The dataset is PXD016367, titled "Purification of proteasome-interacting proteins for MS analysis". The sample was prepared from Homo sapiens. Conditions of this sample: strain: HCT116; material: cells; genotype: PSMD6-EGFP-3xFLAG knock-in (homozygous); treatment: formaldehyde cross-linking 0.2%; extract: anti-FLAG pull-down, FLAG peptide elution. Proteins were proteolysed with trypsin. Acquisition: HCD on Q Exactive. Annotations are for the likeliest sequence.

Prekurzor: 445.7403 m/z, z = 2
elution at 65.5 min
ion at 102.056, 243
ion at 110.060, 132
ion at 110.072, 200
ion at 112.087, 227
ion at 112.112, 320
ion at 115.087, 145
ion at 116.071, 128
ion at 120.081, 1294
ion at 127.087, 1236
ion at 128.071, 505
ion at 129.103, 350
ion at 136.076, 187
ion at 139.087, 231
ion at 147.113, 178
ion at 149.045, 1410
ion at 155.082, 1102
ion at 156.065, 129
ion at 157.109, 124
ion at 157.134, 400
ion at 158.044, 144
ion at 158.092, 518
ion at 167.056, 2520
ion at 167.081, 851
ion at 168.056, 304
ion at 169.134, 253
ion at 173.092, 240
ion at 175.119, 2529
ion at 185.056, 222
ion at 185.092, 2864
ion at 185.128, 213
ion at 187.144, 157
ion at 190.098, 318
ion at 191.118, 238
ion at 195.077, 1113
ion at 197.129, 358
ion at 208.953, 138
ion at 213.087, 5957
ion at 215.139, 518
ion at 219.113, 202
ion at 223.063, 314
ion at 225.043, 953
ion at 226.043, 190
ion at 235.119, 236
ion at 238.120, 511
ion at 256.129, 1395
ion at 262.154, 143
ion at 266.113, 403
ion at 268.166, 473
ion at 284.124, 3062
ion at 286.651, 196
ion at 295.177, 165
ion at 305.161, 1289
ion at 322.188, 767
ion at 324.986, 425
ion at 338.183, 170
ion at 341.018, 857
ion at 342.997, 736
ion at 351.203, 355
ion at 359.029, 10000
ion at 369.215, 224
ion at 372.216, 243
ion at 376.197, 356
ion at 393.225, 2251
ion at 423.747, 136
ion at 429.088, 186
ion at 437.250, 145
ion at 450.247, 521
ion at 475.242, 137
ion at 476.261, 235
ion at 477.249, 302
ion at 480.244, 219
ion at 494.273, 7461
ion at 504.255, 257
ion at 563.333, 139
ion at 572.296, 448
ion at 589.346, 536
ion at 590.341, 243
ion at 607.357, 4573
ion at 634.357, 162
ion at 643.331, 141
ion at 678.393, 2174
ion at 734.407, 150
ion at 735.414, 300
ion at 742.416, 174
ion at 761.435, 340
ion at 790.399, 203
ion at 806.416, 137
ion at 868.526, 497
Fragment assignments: 175.119 = y1; 322.188 = y2; 393.225 = y3; 494.273 = y4; 607.357 = y5; 678.393 = y6; 735.414 = y7; 156.065 = b1; 213.087 = b2; 284.124 = b3; 157.109 = y1-H2O; 158.092 = y1-NH3; 305.161 = y2-NH3; 376.197 = y3-NH3; 476.261 = y4-H2O; 477.249 = y4-NH3; 589.346 = y5-H2O; 295.177 = y5-H2O²⁺; 195.077 = b2-H2O; 266.113 = b3-H2O; 480.244 = b5-H2O; 128.071 = a1; 185.092 = a2; 256.129 = a3; 155.082 = internal-TA-H2O; 157.134 = internal-AL-CO; 173.092 = internal-TA; 185.128 = internal-AL; 187.144 = internal-LT-CO; 191.118 = internal-AF-CO; 197.129 = internal-LT-H2O; 215.139 = internal-LT; 219.113 = internal-AF; 102.056 = imm. E; 112.087 = imm. R-NH3; 120.081 = imm. F
Rank 1: (+26)-EGALTAFR
Match confidence: good
Intensity explained: 60%
Backbone bonds with an ion: 7 of 7
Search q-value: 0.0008
Source protein: 26S proteasome non-ATPase regulatory subunit 6 (PSMD6, Q15008)
Location: 118-125
Taxon: Homo sapiens
Precursor neutral mass: 889.466 Da